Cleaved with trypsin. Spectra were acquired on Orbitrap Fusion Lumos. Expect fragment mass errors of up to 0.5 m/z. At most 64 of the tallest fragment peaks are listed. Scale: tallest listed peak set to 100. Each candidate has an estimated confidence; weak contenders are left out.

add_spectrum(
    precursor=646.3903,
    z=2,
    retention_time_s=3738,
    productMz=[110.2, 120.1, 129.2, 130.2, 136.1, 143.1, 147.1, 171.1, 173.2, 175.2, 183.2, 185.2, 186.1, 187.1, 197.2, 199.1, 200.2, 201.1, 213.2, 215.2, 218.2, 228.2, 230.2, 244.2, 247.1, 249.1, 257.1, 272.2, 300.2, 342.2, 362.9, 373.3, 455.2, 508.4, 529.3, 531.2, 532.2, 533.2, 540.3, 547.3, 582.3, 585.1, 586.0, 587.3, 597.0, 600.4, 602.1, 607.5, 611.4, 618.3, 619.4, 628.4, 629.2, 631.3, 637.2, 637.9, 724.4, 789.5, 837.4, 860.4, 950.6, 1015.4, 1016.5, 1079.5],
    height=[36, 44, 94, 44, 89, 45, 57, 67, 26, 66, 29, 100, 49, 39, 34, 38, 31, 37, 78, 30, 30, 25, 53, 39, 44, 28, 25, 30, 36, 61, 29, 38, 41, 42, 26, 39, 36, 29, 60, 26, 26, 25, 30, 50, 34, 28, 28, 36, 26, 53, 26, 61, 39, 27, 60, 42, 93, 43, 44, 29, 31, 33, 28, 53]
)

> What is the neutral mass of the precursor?
Mass (neutral) 1290.766 Da, computed as (m/z − 1.00728) × 2.

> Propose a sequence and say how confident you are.
VIELLHGQLAAK
Reliability: 0.99
Other candidates: -

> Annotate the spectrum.
  185.2 a2
  724.4 y7
  213.2 b2
  342.2 b3
  540.3 y10²⁺ or a5
  637.2 p-H2O²⁺
  147.1 y1
  1079.5 y10
  587.3 y6
  837.4 y8
  455.2 b4
  110.2 immonium H
  597.0 y11²⁺
  950.6 y9
  218.2 y2
  272.2 y3-NH3
  362.9 y7²⁺

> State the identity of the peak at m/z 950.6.
m/z 950.6 represents y9, namely the last 9 residues (LLHGQLAAK), charge 1+.

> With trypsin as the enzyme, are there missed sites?
Missed sites: 0.

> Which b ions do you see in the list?
b2, b3 and b4.

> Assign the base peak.
The signal at m/z 185.2 is annotated a2: the first 2 residues (VI), charge 1+, minus CO.